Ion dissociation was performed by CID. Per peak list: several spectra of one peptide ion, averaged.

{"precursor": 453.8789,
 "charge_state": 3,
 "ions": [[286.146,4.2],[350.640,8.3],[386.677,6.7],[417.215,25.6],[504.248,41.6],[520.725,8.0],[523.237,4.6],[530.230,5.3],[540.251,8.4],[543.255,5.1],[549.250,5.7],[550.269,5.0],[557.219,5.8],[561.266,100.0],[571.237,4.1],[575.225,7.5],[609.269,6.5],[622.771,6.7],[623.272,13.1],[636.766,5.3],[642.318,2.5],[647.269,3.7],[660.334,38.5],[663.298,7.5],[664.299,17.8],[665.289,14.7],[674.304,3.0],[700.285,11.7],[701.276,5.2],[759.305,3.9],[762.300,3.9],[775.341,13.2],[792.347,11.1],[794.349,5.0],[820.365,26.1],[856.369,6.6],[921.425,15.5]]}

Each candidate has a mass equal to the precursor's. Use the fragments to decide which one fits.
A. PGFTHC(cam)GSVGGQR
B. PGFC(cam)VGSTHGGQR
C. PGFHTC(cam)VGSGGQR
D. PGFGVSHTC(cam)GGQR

C (PGFHTC(cam)VGSGGQR).

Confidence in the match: near certain
Peaks accounted for:
  561.27 y6
  504.25 y5
  660.33 y7
  820.37 y8
  417.22 y4
  623.27 y12-NH3^2
  700.29 b6
  540.25 b5
  350.64 b6^2
  520.73 y10-H2O^2
  622.77 y12-H2O^2
  856.37 b8
  701.28 b6 13C
  543.26 y6-H2O
  286.15 y2-NH3
  642.32 y7-H2O